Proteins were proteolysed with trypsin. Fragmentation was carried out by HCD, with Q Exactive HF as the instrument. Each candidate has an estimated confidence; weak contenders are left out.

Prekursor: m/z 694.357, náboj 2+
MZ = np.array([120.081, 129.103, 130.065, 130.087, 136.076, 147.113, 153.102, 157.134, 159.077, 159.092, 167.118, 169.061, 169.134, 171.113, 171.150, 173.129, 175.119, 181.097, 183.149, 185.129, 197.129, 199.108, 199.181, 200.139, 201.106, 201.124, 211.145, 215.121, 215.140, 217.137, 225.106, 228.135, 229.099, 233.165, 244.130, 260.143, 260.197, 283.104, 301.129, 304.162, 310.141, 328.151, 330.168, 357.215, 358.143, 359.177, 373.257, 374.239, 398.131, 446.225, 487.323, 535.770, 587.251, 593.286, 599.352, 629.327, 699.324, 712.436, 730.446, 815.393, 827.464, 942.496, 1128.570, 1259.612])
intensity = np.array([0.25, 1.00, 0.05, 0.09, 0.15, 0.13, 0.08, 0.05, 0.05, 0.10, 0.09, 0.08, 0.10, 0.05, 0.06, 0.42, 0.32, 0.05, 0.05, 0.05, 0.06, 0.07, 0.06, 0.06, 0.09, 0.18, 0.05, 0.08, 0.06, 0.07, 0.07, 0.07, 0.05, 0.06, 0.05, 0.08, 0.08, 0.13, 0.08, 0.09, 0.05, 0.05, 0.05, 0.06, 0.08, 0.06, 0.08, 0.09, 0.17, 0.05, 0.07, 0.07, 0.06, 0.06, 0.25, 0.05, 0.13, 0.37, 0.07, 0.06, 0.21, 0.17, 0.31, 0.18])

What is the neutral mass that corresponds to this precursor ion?
1386.699 Da, the result of (m/z minus 1.00728) times 2.

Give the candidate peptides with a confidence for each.
KMWDDLPEVVR - 0.99

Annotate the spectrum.
mz,ion
175.119,y1 +R
373.257,y3 +VV
599.352,y5 +PE
712.436,y6 +L
827.464,y7 +D
942.496,y8 +D
1128.570,y9 +W
1259.612,y10 +M
260.143,b2 +KM
446.225,b3 +W
159.092,immonium W

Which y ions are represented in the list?
y1, y3, y5, y6, y7, y8, y9 and y10.

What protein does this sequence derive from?
D-beta-hydroxybutyrate dehydrogenase, mitochondrial (Bdh1, Q80XN0), residues 259 to 269.